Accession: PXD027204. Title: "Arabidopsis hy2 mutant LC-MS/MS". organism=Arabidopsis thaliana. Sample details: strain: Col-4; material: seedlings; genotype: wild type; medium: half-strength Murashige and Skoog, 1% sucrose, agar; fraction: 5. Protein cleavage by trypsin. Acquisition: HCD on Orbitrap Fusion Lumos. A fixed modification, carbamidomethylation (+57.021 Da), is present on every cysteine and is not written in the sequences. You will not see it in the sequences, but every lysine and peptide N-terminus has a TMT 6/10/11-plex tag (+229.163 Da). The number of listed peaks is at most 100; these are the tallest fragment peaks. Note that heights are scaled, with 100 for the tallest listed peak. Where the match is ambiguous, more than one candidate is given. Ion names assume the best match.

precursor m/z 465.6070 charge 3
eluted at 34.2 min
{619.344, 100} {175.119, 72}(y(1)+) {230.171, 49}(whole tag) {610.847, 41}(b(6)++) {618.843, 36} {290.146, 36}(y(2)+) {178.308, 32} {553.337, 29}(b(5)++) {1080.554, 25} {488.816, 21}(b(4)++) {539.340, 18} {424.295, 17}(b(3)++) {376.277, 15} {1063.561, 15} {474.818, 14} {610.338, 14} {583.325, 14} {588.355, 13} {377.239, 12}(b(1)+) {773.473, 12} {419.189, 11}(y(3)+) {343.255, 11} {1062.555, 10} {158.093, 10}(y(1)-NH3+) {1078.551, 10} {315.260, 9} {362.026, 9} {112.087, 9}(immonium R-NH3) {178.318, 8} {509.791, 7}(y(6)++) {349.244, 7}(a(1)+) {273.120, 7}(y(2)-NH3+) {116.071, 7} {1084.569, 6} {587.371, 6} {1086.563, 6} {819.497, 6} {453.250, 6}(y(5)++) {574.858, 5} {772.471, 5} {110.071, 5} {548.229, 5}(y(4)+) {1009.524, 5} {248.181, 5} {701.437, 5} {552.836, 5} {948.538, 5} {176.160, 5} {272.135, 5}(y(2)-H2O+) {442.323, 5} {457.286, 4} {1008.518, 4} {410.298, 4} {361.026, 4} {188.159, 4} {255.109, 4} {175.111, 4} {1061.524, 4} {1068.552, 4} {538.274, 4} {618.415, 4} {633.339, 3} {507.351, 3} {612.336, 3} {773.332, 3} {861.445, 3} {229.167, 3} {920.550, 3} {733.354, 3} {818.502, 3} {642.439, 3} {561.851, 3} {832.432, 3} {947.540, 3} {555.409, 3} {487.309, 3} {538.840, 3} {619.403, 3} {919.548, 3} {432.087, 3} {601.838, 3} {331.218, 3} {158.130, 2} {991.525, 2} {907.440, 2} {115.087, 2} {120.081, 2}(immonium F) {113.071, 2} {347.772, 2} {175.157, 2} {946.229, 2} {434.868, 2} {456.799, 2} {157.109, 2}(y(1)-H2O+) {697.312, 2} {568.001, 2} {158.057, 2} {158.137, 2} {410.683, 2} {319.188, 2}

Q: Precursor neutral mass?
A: (m/z − 1.00728) × 3 = 1393.799 Da.

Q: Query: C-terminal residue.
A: Arginine [R].

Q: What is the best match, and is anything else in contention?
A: {"FIKEEDR": "99%"}

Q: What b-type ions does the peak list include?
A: b1, b3, b4, b5 and b6.

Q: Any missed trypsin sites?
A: 1 skipped, after K3.